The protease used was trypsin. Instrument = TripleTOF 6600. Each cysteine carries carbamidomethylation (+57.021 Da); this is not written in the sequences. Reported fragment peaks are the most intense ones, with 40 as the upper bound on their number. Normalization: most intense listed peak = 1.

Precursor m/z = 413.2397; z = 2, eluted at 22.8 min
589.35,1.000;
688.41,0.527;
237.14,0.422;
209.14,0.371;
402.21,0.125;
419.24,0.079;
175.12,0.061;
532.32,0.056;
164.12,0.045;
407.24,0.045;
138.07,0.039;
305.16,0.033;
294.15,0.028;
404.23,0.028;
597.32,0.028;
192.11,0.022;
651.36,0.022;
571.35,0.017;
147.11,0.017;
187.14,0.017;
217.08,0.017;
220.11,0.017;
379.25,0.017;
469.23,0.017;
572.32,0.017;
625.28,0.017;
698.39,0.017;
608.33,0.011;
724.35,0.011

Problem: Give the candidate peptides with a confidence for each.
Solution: HVGLPFR
Est. probability: 0.99

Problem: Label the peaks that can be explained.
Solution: y1 (175.12), a2 (209.14), b2 (237.14), y2-NH3 (305.16), a4 (379.25), y3-NH3 (402.21), b4 (407.24), y3 (419.24), y4 (532.32), y5-NH3 (572.32), y5 (589.35), b6 (651.36), y6 (688.41)

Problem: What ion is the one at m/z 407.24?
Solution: m/z 407.24 is labelled b4, which refers to the first 4 residues (HVGL), charge 1+.